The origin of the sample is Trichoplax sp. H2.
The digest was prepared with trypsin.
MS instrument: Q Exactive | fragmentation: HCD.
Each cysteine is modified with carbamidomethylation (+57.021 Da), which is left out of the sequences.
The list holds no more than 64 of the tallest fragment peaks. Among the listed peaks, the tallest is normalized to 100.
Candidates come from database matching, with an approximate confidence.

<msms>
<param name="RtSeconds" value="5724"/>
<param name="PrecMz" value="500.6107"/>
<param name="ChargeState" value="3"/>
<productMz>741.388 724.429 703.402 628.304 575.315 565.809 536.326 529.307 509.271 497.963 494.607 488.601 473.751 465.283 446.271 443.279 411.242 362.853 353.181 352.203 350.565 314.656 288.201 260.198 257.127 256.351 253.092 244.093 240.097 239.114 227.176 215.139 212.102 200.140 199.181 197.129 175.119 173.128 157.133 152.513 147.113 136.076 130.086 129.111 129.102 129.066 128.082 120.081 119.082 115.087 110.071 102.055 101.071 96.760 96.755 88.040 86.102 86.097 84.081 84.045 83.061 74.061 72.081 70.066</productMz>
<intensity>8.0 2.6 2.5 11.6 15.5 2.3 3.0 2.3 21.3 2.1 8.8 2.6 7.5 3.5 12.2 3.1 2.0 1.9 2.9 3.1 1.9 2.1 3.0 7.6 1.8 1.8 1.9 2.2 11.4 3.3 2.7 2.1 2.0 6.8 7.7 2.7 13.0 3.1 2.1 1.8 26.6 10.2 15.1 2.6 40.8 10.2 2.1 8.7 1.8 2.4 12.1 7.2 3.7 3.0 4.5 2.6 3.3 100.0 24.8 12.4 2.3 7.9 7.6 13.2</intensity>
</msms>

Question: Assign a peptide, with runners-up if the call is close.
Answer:
1) QQLLAAGDKEGTLR [very high]

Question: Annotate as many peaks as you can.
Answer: imm(T) 74.06, imm(E-H2O) 84.05, imm(K-NH3) 84.08, imm(L/I) 86.10, imm(D) 88.04, a1 101.07, imm(E) 102.06, int. AG 129.07, y1 175.12, int. TL-H2O 197.13, int. LL-CO 199.18, int. TL 215.14, int. LL 227.18, b2-H2O 239.11, b2-NH3 240.10, int. AGD 244.09, b2 257.13, y2 288.20, y6^2 352.20, b3-NH3 353.18, y4 446.27, b4-H2O 465.28, y9^2 473.75, prec-H2O^3 494.61, y10^2 509.27, b5-H2O 536.33, y11^2 565.81, y5 575.32, y6 703.40